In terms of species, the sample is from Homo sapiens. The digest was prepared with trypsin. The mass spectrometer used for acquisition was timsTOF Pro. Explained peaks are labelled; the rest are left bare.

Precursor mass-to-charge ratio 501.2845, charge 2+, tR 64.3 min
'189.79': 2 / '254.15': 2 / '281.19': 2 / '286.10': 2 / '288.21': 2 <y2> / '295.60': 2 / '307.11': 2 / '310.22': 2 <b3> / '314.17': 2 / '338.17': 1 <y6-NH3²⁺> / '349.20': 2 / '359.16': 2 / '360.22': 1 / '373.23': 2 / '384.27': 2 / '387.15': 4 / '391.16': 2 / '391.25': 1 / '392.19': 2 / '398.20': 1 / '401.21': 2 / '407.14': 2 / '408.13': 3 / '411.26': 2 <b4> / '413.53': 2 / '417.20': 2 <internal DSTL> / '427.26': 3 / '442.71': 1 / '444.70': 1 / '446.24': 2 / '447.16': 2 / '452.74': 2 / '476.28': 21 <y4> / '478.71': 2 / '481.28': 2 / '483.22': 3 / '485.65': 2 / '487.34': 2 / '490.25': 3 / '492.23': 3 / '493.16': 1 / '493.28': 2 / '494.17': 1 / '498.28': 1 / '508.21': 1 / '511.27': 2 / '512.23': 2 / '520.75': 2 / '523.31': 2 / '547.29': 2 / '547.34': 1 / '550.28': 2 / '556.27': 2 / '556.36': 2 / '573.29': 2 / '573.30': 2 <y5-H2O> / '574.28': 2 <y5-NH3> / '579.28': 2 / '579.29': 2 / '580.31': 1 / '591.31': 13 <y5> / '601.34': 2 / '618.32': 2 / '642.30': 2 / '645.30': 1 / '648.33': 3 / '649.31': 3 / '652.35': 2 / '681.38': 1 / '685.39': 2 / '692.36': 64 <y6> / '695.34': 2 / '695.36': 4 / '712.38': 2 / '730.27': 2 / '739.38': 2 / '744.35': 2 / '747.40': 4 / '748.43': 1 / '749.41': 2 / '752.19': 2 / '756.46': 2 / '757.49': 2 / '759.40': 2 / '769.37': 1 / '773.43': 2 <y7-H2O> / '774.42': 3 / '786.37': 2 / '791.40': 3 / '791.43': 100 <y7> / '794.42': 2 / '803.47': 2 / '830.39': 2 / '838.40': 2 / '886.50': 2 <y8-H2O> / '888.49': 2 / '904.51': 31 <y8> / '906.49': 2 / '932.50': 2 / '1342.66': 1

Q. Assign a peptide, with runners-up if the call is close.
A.
1. PIVTDSTLR (99%)

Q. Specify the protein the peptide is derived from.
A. Syntaxin-binding protein 1 (STXBP1, P61764), residues 449 to 457.

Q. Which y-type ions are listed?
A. y2, y4, y5, y6, y7 and y8.

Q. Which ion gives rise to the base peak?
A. m/z 791.43 corresponds to y7, i.e. the last 7 residues (VTDSTLR), charge 1+.